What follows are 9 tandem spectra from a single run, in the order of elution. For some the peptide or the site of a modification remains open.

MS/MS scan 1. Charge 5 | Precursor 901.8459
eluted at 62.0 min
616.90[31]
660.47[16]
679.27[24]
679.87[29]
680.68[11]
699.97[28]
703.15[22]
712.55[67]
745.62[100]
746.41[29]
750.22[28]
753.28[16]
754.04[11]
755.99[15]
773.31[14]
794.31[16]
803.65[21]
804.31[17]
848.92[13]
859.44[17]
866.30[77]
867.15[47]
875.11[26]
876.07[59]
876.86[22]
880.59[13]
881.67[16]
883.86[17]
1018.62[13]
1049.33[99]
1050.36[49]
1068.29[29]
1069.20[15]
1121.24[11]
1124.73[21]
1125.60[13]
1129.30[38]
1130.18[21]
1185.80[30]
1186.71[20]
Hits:
- VERRPPDAGGC(+57.02)LHADTDMGVLC(+57.02)PTGC(+57.02)TLQQTLLNQERPIK via the M+1 peak, 55%
Assignments:
y18++	1049.33
b20+++	712.55
y19++	1129.30
y20++	1185.80
b20++	1068.29
b22+++	803.65
b21++	1124.73
b19++ or b10-NH3	1018.62

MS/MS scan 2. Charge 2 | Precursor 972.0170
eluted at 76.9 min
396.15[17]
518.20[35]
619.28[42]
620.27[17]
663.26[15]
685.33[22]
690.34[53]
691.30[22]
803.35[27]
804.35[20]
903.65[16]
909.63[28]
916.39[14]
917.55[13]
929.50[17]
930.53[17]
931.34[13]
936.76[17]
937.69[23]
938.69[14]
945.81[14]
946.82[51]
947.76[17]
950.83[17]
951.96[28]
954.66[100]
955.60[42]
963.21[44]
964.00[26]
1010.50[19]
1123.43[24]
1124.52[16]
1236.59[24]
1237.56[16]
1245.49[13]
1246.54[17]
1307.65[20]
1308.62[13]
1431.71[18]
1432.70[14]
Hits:
- (+57.02)-QQVVSVEEALLATGQWK, 30%
Assignments:
y6	690.34
precursor-H2O++	963.21
y5	619.28
y4	518.20
y7	803.35
b10-NH3	1123.43
b11-NH3	1236.59
y6 isotope	691.30
b12-NH3	1307.65
b9-NH3	1010.50
y13	1431.71
y5 isotope	620.27
b3-NH3	396.15
b11-NH3 isotope	1237.56
b10-NH3 isotope	1124.52
y13 isotope	1432.70
y8	916.39
b12-NH3 isotope	1308.62
y11	1245.49

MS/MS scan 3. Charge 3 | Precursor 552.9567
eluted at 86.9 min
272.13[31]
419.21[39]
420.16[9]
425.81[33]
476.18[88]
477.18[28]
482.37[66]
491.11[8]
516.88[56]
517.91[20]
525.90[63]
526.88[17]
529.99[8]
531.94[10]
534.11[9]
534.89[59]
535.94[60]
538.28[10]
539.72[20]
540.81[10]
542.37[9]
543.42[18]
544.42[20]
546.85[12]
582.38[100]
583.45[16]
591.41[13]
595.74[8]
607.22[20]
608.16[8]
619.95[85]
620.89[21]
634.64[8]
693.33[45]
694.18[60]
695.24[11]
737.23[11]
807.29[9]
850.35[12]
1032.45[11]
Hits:
- (+57.02)-HGSALDVLLSMGFPR, 55%
- H(+57.02)GSALDVLLSMGFPR, 10%
The site of the modification is ambiguous.
Assignments (top candidate):
b11-H2O++	582.38
y4	476.18
b12++	619.95
b9++	482.37
b10++	525.90
y6	694.18
b10-H2O++	516.88
b13++	693.33
y3	419.21
b8++	425.81
y2	272.13
y4 isotope	477.18
y5	607.22
b11++	591.41
b8	850.35
precursor-H2O+++	546.85
b7	737.23
y6 isotope	695.24
b10-H2O	1032.45
y3 isotope	420.16
y7	807.29
y5 isotope	608.16

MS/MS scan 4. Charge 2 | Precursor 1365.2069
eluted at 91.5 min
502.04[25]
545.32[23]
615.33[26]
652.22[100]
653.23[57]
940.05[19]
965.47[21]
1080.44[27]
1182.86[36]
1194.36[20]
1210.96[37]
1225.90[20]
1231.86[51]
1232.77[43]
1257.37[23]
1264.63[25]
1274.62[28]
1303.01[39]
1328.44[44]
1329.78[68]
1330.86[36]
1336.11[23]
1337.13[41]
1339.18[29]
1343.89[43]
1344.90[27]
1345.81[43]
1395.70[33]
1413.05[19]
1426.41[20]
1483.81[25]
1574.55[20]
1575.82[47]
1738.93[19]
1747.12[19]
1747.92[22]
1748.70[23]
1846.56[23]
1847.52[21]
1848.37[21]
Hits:
- (+57.02)-SEVEIPATVTAFVFEEDGVPVPALR, 30%
Assignments:
y6	652.22
y12	1328.44
a12	1274.62
b5	615.33
b4	502.04
b9-H2O	965.47
y14	1574.55

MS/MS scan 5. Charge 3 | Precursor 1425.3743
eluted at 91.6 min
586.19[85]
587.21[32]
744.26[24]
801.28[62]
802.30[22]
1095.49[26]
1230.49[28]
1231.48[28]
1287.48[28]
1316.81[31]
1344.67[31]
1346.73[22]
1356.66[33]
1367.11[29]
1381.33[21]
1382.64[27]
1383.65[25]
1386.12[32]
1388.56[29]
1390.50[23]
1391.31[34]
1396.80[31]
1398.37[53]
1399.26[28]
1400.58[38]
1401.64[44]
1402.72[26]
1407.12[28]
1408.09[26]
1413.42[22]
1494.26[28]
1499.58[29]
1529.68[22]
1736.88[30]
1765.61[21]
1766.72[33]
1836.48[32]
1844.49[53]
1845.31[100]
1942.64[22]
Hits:
- QGQIIYNWQGAQSTQDEVAASAILTAQLDEELGGTPVQSR via the M+1 peak, 55%
Assignments:
y5	586.19
y8	801.28
b35++	1844.49
y13	1400.58
y27-H2O++	1391.31
y5 isotope	587.21
b32++	1736.88
b23++	1230.49
y12	1287.48
y13-H2O	1382.64
b20++	1095.49
y13-H2O isotope	1383.65
y7	744.26
b37++	1942.64
y8 isotope	802.30
b33++	1765.61

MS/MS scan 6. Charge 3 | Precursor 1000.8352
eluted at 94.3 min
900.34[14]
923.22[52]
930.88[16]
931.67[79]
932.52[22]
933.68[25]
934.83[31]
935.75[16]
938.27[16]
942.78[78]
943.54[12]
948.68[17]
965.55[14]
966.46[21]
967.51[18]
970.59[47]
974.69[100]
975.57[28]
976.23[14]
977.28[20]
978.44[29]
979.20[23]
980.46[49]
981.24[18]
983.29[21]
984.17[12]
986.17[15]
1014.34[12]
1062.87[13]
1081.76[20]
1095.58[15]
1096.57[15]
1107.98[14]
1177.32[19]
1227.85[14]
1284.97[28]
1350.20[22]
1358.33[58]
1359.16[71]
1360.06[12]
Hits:
- NAVFNTYYALAVSAVTATSMSALSHPQGK via the M+1 peak, 80%
- NAVFN(+0.98)TYYALAVSAVTATSMSALSHPQGK, 5%
- N(+0.98)AVFNTYYALAVSAVTATSMSALSHPQGK, 5%
The 1 Da shift has two readings: isotope or deamidation.
Assignments (top candidate):
y26++	1358.33
y20++	978.44
y25++	1284.97
y23++	1177.32
y22++	1095.58
y24++	1227.85
y21++	1014.34

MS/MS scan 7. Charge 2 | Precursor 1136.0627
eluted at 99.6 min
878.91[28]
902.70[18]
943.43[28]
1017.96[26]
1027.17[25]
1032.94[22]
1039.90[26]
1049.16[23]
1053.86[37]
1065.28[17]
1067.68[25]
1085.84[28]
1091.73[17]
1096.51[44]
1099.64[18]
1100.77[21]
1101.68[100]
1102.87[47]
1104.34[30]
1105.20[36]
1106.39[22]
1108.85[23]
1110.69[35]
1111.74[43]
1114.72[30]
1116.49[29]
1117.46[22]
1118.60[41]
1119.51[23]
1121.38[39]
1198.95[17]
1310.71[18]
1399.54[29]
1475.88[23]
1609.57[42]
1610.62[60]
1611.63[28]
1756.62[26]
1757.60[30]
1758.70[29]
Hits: unidentified

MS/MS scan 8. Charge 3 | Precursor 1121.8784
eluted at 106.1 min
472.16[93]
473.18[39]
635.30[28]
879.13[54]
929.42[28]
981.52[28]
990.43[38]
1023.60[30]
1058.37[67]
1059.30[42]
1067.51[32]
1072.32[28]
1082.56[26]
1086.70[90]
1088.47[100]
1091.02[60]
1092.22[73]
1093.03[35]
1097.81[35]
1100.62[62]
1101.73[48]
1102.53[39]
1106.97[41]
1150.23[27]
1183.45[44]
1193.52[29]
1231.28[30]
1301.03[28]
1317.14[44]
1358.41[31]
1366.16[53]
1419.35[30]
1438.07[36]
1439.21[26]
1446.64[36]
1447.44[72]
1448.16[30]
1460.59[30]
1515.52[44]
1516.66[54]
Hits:
- (+57.02)-AFAGDIANQLATDAVQIFGGYGFNTEYPVEK, 30%
Assignments:
y4	472.16
b10	1058.37
b21++	1091.02
b17++	879.13
y10	1183.45
b15	1515.52
b10 isotope	1059.30
y4 isotope	473.18
b27++	1446.64
y19++	1067.51
y13	1460.59
b23++	1193.52
b25++	1301.03
y5	635.30

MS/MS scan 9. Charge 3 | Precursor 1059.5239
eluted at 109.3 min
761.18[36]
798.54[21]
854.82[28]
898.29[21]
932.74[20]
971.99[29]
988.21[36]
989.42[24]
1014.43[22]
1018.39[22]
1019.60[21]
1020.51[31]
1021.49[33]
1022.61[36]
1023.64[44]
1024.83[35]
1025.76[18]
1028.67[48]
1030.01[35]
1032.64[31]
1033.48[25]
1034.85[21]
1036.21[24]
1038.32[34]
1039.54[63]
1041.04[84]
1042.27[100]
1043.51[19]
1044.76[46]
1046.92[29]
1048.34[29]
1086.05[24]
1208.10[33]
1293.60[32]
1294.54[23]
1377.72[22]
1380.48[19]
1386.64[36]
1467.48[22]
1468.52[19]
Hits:
- EDPLKDLN(+0.98)DLAQELISSGTFNIDQIEEK via the M+1 peak, 65%
- EDPLKDLNDLAQ(+0.98)ELISSGTFNIDQIEEK via the M+1 peak, 15%
Assignments (top candidate):
b25++	1386.64
y6	761.18
y8	988.21
b22++	1208.10
b19++	1021.49
y11	1293.60
b15++	854.82
y11 isotope	1294.54
y13	1467.48
b14++	798.54
b16++ or a8	898.29
b17-H2O++	932.74
y13 isotope	1468.52
y12	1380.48

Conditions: Digest: trypsin. The fragments were produced by CID. The fragment scans are low resolution (about ±0.5 m/z).